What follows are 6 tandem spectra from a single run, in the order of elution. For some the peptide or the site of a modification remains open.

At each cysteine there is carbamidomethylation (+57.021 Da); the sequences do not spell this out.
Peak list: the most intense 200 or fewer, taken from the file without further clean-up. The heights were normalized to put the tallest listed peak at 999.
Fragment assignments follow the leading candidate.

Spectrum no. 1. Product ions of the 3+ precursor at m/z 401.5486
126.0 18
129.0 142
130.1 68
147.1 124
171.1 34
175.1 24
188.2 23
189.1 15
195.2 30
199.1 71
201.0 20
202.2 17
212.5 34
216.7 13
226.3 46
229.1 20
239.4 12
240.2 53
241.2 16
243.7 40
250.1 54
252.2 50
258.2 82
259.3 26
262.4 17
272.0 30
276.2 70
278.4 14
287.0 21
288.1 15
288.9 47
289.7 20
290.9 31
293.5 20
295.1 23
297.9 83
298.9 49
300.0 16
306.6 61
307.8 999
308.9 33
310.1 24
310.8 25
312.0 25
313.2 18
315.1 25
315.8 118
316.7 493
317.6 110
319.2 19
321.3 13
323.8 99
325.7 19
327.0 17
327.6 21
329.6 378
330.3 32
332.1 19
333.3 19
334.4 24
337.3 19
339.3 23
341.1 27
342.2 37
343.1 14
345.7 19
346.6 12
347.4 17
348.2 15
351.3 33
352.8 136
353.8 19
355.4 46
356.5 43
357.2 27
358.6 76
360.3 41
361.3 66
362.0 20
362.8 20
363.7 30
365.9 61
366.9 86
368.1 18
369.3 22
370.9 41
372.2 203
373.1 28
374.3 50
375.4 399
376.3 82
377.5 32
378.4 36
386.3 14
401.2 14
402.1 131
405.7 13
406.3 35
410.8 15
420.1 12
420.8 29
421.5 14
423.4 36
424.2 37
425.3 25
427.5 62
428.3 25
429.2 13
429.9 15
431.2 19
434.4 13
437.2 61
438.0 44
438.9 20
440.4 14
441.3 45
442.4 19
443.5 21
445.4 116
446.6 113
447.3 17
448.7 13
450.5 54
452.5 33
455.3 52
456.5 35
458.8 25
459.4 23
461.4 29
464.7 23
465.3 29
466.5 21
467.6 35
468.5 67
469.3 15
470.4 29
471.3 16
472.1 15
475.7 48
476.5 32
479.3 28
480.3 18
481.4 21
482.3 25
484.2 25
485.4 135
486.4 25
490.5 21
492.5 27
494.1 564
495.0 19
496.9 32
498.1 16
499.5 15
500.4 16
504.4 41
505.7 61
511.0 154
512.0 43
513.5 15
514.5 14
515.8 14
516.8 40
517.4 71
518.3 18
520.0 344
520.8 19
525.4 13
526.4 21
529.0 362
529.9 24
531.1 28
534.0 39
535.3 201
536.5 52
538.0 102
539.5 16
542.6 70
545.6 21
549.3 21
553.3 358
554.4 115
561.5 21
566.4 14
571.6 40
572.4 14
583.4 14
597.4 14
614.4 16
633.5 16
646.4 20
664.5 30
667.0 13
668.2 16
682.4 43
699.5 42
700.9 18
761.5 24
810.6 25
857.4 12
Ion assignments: y(1) at 147.1; y(2) at 276.2; y(3) at 375.4; y(5)(2+) at 316.7; y(7)(2+) at 445.4; y(8)(2+) at 494.1; y(8)(3+) at 329.6; b(9)(2+) at 529.0; y(1)-H2O at 129.0; y(2)-H2O at 258.2; y(5)-H2O(2+) at 307.8; y(6)-H2O(2+) at 372.2; b(9)-H2O(2+) at 520.0; y(3) M+1 at 376.3
Best match: ESPKEEKVEK [90%]
Order taken from the database: E1-S2, K4-E5, E6-K7

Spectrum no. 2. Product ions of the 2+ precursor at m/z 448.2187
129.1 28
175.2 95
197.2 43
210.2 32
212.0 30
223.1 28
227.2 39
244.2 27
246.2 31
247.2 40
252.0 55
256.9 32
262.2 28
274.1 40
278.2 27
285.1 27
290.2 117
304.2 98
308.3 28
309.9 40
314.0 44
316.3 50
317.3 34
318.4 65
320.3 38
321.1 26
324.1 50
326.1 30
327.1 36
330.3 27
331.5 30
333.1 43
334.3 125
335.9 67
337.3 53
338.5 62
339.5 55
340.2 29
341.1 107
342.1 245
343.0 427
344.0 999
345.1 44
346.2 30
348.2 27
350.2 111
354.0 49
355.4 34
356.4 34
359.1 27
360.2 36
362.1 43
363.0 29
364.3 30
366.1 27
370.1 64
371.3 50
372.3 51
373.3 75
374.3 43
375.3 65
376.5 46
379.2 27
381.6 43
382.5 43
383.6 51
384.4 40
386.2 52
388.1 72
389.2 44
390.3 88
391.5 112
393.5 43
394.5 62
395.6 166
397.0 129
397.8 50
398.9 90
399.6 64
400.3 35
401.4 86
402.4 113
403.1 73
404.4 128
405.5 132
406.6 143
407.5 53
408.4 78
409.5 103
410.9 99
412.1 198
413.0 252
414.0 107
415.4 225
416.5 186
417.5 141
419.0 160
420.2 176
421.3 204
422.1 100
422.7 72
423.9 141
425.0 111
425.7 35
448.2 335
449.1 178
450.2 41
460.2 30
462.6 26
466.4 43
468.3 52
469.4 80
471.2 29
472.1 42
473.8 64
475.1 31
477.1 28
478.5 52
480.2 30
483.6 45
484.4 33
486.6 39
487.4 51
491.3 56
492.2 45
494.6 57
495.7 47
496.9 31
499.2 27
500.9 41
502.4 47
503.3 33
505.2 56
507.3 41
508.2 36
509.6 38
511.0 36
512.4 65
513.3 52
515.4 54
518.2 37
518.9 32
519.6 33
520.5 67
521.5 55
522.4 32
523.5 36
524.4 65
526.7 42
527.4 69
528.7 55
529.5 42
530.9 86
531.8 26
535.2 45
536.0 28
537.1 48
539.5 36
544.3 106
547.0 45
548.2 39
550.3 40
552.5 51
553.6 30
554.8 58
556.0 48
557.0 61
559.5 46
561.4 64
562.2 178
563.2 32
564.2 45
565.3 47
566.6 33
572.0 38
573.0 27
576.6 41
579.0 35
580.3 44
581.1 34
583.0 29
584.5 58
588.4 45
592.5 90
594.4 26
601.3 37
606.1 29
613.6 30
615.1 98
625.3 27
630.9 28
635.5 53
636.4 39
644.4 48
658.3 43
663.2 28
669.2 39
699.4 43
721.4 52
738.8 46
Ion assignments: no ion series assigned
Best match: not identified

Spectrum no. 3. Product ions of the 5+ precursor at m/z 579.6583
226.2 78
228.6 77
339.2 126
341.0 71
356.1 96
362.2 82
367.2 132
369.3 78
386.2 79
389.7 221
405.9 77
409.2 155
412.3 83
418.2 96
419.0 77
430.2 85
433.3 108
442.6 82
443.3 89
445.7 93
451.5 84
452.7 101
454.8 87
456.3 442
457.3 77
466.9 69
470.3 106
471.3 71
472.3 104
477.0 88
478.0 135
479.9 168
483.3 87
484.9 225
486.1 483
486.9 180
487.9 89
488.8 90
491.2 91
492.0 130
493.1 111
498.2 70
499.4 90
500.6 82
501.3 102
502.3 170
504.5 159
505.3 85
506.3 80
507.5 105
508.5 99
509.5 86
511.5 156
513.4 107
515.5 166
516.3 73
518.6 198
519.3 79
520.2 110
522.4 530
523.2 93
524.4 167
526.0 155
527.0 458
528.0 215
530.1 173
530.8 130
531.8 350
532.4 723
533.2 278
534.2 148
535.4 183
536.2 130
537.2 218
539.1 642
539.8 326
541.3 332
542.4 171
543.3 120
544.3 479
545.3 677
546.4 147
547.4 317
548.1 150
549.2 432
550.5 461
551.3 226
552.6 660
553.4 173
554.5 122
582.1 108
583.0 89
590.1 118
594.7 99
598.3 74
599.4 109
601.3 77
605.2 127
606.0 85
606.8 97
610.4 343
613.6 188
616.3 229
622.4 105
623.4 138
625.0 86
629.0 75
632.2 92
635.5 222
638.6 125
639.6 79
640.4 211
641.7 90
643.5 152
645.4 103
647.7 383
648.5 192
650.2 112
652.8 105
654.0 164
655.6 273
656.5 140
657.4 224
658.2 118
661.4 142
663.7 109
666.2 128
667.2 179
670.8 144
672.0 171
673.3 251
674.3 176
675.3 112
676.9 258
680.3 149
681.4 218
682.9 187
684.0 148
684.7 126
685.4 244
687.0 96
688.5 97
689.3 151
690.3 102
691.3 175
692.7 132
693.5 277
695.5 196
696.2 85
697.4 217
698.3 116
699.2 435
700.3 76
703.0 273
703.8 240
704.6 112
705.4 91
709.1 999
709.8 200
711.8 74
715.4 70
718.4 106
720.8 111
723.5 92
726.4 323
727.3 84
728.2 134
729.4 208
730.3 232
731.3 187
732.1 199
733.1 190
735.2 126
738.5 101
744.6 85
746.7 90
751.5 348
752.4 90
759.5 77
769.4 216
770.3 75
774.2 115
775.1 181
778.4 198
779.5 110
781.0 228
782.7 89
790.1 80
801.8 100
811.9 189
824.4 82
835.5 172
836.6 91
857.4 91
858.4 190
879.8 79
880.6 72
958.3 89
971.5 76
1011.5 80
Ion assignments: no ion series assigned
Best match: unknown

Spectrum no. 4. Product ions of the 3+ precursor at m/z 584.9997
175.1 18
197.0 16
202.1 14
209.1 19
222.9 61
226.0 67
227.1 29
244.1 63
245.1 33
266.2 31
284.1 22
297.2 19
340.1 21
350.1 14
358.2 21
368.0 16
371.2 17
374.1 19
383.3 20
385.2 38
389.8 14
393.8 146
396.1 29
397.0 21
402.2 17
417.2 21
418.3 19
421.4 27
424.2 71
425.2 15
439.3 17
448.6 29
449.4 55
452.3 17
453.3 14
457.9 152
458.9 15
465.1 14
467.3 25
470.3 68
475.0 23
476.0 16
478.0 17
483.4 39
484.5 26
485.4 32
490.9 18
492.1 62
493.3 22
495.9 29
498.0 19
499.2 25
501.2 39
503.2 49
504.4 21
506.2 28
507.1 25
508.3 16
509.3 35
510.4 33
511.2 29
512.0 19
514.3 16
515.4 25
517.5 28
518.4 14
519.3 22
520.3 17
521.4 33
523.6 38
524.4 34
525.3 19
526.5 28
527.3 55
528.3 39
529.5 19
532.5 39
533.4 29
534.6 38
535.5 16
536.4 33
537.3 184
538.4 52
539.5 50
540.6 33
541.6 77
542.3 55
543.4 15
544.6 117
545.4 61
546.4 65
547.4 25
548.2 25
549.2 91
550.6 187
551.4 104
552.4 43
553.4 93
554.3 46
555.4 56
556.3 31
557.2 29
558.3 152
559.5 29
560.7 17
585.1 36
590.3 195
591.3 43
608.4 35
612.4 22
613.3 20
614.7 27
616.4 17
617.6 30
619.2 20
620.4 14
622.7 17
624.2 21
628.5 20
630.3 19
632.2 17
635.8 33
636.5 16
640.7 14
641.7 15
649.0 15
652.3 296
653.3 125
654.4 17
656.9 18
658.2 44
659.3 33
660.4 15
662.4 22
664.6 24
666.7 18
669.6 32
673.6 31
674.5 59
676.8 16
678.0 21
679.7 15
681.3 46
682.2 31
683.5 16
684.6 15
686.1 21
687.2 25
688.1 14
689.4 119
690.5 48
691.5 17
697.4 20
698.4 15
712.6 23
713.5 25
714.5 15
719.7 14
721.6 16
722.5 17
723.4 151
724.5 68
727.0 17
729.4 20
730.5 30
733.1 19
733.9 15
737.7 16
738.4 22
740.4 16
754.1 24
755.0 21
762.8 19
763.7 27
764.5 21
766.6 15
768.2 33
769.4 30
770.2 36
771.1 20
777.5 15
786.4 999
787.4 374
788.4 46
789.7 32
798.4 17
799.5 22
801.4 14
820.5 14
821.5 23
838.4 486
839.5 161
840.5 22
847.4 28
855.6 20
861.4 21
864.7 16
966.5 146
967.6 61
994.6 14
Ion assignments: no ion series assigned
Best match: not identified

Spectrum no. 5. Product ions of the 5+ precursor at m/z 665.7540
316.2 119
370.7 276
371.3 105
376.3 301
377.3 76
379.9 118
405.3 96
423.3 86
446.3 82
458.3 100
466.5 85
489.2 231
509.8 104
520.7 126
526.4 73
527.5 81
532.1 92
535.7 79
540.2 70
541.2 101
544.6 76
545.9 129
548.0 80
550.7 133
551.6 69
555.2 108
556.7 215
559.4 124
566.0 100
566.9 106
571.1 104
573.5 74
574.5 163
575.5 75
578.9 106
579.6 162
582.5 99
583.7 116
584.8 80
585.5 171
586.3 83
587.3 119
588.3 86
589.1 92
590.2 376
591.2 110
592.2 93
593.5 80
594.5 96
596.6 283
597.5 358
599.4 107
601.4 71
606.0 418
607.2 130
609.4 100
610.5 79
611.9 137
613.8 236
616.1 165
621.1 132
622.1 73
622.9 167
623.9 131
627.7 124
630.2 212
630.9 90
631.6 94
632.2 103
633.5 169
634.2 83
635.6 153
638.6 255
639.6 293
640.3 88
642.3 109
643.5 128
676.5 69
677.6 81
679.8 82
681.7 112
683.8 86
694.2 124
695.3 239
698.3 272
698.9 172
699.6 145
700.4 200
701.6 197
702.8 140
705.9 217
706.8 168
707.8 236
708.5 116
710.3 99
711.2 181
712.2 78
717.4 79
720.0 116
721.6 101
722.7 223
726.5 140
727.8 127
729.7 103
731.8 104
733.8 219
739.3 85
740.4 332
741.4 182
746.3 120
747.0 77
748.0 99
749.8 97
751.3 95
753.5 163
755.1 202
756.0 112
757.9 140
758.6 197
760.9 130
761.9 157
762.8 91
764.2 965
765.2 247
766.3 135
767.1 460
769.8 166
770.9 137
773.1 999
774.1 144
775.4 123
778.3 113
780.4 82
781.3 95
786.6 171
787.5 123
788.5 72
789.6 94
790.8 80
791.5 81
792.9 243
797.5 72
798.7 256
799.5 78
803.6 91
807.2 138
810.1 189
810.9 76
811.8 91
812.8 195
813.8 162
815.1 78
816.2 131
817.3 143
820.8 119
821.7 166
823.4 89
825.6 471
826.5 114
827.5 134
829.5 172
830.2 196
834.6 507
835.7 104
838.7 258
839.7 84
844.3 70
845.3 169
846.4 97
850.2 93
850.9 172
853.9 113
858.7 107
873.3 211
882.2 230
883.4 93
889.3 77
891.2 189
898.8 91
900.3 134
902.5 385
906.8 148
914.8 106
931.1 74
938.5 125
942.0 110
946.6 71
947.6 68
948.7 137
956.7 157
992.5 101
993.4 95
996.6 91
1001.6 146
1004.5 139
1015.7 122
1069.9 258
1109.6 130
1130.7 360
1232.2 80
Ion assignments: no ion series assigned
Best match: unassigned

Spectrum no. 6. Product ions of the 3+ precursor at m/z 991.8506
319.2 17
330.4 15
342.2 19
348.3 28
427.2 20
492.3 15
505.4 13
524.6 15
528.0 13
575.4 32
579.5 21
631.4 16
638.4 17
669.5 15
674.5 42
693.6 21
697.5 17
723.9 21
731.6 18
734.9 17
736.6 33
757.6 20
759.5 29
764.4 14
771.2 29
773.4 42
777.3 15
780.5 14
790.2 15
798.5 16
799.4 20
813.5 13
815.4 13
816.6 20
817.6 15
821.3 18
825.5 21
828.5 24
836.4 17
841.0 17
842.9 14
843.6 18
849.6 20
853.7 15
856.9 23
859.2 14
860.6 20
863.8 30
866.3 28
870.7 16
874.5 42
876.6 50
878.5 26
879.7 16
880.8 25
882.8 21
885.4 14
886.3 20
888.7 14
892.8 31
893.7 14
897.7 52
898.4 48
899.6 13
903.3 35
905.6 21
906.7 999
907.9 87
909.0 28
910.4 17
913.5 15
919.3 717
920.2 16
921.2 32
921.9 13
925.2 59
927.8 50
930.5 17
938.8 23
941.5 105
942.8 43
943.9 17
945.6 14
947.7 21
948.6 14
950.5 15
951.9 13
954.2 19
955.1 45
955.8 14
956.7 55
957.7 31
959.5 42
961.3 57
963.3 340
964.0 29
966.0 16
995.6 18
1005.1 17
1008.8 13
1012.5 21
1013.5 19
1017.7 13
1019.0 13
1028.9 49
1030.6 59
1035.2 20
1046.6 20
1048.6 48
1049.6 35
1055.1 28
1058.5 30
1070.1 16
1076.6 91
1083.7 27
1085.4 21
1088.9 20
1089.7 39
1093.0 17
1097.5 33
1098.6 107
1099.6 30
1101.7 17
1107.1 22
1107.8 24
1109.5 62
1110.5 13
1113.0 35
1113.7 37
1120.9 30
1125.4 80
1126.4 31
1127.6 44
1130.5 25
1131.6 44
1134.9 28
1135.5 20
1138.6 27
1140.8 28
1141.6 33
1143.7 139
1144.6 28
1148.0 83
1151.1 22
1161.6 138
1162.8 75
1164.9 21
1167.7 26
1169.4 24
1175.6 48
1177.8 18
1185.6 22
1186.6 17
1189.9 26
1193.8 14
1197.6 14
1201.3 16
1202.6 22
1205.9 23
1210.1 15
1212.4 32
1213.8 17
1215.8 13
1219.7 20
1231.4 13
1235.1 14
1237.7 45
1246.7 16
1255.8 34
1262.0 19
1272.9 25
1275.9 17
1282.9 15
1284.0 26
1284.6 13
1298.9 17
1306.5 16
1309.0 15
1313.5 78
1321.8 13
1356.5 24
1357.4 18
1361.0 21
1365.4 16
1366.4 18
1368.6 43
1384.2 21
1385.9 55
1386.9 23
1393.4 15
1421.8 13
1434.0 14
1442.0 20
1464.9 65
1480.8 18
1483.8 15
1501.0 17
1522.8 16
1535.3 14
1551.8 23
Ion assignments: no ion series assigned
Best match: unknown

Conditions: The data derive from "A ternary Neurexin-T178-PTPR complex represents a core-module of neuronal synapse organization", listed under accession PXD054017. The study's record names Mus musculus and Rattus norvegicus. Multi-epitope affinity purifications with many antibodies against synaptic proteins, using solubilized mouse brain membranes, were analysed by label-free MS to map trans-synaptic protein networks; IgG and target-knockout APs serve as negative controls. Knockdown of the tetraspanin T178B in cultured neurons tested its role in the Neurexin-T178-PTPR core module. Sample details: material: brain membrane fraction; treatment: affinity purification with anti-CAC1E; method: Orbitrap Elite, CID top10. Protein cleavage by trypsin. How were the ions fragmented? By CID. Expect fragment mass errors of up to 0.5 m/z.